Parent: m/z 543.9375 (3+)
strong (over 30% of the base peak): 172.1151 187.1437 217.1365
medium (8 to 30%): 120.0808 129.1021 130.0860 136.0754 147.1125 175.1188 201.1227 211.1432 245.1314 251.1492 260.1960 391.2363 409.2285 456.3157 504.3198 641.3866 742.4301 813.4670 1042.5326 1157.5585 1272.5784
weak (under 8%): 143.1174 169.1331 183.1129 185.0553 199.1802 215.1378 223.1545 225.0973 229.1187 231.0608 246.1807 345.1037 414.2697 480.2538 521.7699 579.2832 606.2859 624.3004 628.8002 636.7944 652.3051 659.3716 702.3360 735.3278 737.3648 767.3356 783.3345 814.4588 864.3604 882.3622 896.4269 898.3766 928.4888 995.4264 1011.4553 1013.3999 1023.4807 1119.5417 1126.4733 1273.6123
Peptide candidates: {"MILDDGGDATHLMLK": "99%"}
Monoisotopic mass: 1628.7902 Da | Bond coverage: 11 of 14 | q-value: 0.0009 | Organism: Mytilus edulis | Peptide ends: one end was not made by the enzyme | Residues whose order the peaks leave open: M1-I2, T10-H11
Peak identities:
y1	147.1125
y2	260.1960
y3	391.2363
y4	504.3198
y6	742.4301
y7	813.4670
y8	928.4888
y10	1042.5326
y10^2	521.7699
y11	1157.5585
y11^2	579.2832
y12	1272.5784
y12^2	636.7944
b2	245.1314
b11	1126.4733
y1-18	129.1021
y1-17	130.0860
a2	217.1365
int LD-28	201.1227
int HL-28	223.1545
int LD	229.1187
int DD	231.0608
int HL	251.1492
int DDGG	345.1037

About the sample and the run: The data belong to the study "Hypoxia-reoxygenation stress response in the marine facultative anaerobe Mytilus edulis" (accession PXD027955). Biological source: Mytilus edulis. Conditions of this sample: material: digestive gland mitochondria; extract: phosphoprotein enrichment; treatment: hypoxia-reoxygenation (10 min anoxia, 15 min reoxygenation). Digestion protease: trypsin. Mass spectrometer used: Q Exactive.